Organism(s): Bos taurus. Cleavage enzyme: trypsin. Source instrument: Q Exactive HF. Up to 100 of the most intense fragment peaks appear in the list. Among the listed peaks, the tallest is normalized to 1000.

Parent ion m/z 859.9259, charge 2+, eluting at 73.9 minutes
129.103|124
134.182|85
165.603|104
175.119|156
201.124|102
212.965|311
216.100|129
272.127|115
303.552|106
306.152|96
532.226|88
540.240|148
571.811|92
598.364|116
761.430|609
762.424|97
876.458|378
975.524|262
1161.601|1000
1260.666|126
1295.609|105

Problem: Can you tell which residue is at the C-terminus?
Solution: Residue: arginine (R).

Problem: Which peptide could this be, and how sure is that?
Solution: GDANTVWVDYPNIVR
Est. probability: 0.99

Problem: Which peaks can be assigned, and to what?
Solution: 1161.601 y9, 761.430 y6, 876.458 y7, 975.524 y8, 175.119 y1, 540.240 b6-H2O, 216.100 a3, 1260.666 y10, 598.364 y5, 201.124 internal-TV

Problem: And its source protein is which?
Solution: Pyruvate kinase (PKLR, A0AAA9SCU3), residues 195 to 209.

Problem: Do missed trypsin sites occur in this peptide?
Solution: No, none.

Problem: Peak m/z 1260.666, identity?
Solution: Peak m/z 1260.666 -> y10: the last 10 residues (VWVDYPNIVR), charge 1+.

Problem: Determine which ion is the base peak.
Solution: For m/z 1161.601, the assignment is y9: the last 9 residues (WVDYPNIVR), charge 1+.